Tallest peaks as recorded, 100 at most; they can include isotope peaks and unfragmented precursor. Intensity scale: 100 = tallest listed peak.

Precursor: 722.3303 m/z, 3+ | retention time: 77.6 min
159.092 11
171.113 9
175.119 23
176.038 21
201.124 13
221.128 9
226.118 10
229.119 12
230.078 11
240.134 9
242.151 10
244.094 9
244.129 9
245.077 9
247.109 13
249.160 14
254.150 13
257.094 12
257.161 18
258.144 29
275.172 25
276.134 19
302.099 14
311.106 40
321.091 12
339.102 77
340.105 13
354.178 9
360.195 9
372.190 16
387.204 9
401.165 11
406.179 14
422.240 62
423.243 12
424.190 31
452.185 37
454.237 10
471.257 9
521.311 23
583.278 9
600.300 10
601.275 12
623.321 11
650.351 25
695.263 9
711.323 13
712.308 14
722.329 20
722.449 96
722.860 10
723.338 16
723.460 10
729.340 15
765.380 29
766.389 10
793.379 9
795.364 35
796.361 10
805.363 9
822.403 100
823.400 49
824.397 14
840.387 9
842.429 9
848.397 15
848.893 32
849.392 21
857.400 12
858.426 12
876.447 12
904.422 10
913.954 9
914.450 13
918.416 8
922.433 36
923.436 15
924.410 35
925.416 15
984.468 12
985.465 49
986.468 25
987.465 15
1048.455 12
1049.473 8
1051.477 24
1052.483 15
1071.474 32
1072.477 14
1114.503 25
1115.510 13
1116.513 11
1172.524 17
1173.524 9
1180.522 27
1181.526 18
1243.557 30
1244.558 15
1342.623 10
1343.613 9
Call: (fo)-M(ox)YIQDKVEEYGDEVFQK, 0.90
Monoisotopic mass: 2163.9671 Da
Share of listed intensity explained: 65%
Backbone bonds with an ion: 15 of 16
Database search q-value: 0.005
Species: Ectocarpus siliculosus
Measured neutral mass: 2163.969 Da
Peak assignments: 275.17 y2; 422.24 y3; 521.31 y4; 650.35 y5; 765.38 y6; 822.40 y7; 985.47 y8; 1114.50 y9; 1243.56 y10; 1342.62 y11; 793.38 y13++; 857.40 y14++; 913.95 y15++; 176.04 b1; 339.10 b2; 452.19 b3; 695.26 b5; 922.43 b7; 1051.48 b8; 1180.52 b9; 257.16 y2-H2O; 258.14 y2-NH3; 848.40 y14-H2O++; 848.89 y14-NH3++; 321.09 b2-H2O; 805.36 b6-H2O; 904.42 b7-H2O; 311.11 a2; 424.19 a3; 722.33 parent+++; 201.12 int VE-CO; 229.12 int VE; 242.15 int IQ; 244.09 int QD; 244.13 int DK; 245.08 int DE; 276.13 int FQ; 302.10 int GDE; 372.19 int QDK; 401.17 int GDEV; 471.26 int QDKV; 340.11 b2 isotope; 423.24 y3 isotope; 766.39 y6 isotope; 823.40 y7 isotope; 824.40 y7 2nd isotope; 849.39 y14-NH3++ isotope; 914.45 y15++ isotope; 923.44 b7 isotope; 986.47 y8 isotope; 987.47 y8 2nd isotope; 1052.48 b8 isotope; 1115.51 y9 isotope; 1116.51 y9 2nd isotope; 1181.53 b9 isotope; 1244.56 y10 isotope

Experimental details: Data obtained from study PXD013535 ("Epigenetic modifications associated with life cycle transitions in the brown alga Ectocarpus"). Species of origin: Ectocarpus siliculosus. Sample details: strain: Ec32; material: histones from isolated nuclei; extract: acid-extracted histones, SDS-PAGE gel band, protease digest. Digest: trypsin. The measurements used Q Exactive HF-X as the mass spectrometer and HCD for fragmentation.